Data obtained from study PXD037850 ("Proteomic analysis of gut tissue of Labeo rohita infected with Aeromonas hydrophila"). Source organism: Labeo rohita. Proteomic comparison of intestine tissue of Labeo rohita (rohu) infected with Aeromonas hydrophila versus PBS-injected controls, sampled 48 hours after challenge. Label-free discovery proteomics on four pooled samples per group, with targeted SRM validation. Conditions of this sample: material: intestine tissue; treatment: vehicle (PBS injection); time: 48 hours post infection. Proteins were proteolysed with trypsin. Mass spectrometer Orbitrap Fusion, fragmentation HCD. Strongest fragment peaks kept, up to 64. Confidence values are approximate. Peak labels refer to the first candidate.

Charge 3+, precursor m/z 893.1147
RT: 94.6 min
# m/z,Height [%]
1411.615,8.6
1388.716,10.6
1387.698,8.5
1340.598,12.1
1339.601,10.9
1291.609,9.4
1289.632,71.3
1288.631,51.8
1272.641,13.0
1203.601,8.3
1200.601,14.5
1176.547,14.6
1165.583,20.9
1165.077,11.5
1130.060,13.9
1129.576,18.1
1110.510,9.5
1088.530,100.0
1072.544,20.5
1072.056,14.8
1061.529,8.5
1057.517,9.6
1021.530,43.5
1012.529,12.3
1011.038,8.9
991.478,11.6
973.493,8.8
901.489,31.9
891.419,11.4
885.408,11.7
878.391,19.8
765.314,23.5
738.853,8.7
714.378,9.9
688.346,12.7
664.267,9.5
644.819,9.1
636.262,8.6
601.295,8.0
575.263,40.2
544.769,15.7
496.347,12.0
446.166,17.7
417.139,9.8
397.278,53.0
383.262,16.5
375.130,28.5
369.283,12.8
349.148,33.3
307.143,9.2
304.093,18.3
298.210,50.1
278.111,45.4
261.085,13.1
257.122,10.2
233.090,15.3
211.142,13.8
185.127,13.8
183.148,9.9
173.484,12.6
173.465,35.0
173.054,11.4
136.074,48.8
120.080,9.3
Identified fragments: none
Putative IDs: none found
Neutral mass: 2676.322 Da